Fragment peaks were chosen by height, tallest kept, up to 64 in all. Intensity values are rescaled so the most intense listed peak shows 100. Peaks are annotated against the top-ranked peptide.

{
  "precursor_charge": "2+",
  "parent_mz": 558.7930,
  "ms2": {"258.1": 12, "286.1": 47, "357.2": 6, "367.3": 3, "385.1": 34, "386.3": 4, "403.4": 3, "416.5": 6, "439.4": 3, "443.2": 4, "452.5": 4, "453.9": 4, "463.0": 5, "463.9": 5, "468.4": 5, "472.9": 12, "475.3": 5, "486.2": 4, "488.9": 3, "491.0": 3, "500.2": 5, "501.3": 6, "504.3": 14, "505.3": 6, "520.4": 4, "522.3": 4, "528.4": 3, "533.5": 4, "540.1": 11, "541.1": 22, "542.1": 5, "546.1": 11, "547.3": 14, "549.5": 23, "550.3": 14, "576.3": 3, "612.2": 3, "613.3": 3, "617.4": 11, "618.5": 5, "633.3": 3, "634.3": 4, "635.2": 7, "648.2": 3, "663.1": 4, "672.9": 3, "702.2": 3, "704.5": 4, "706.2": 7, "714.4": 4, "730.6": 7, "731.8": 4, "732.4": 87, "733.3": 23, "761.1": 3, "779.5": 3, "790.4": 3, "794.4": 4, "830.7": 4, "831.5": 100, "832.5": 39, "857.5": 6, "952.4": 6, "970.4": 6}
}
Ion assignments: 504.3 = y4 | 617.4 = y5 +L | 732.4 = y6 +D | 831.5 = y7 +V | 472.9 = y8^2+ +L | 286.1 = b3 +DGL | 385.1 = b4 +V | 500.2 = b5 +D | 857.5 = b8 +LDE | 970.4 = b9 +L | 714.4 = y6-H2O | 367.3 = b4-H2O | 952.4 = b9-H2O | 258.1 = a3 | 357.2 = a4 | 386.3 = b4 M+1 | 505.3 = y4 M+1 | 618.5 = y5 M+1 | 733.3 = y6 M+1 | 832.5 = y7 M+1
Proposed sequence: DGLVDLDELK 99%
Mods: none | Molecular formula: C48H81N11O19 | Calculated mass: 1115.5710 Da | Precursor mass error: +0.4 ppm | Backbone bonds with an ion: 7 of 9 | Taxon: Ceratopteris richardii | Measured neutral mass: 1115.571 Da

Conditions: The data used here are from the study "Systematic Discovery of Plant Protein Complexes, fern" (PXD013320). Sample origin: Ceratopteris richardii. The sample: run type: fraction series; material: frond extract; extract: native extract, size exclusion chromatography. Digestion was done with trypsin. Mass spectrometer used: Orbitrap Fusion. The fragment scans are low resolution (about ±0.5 m/z).